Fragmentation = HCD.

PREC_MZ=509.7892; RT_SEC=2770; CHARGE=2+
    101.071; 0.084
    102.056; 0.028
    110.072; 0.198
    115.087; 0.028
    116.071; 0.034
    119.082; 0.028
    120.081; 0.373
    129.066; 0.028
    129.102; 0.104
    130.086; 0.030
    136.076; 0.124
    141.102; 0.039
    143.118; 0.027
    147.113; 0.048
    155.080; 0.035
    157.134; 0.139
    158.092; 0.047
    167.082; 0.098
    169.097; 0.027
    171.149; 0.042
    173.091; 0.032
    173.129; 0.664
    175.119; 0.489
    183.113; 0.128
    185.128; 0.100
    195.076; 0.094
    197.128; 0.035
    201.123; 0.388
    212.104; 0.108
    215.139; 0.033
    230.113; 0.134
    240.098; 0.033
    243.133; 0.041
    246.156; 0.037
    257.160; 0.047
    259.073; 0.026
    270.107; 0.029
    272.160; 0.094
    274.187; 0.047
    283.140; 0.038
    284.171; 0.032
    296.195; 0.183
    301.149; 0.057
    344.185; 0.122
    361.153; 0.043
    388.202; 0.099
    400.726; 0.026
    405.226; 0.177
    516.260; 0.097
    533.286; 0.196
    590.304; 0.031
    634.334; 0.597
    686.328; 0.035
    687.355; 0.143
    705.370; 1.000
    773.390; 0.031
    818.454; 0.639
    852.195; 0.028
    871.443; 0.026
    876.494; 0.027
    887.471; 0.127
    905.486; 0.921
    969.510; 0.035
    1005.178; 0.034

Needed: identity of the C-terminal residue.
That is arginine (R).

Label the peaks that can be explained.
175.119 (y1), 274.187 (y2), 405.226 (y3), 533.286 (y4), 634.334 (y5), 705.370 (y6), 818.454 (y7), 905.486 (y8), 201.123 (b2), 158.092 (y1-17), 257.160 (y2-17), 388.202 (y3-17), 516.260 (y4-17), 687.355 (y6-18), 344.185 (y6-18^2), 400.726 (y7-18^2), 887.471 (y8-18), 183.113 (b2-18), 296.195 (b3-18), 173.129 (a2), 155.080 (AT-18 internal), 157.134 (LA-28 internal), 173.091 (AT internal), 185.128 (LA internal), 212.104 (TQ-18 internal), 230.113 (TQ internal), 272.160 (SLA internal), 283.140 (ATQ-18 internal), 301.149 (ATQ internal), 361.153 (TQM internal), 101.071 (Q immonium)

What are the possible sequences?
- ISLATQMVR | 99%

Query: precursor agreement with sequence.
-0.2 ppm, based on a calculated m/z of 509.7893.

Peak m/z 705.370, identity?
At m/z 705.370 the ion is y6, which denotes the last 6 residues (ATQMVR), charge 1+.

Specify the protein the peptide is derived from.
T-complex protein 1 subunit epsilon (CCT5, P48643), residues 517 to 525.

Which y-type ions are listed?
y1, y2, y3, y4, y5, y6, y7 and y8.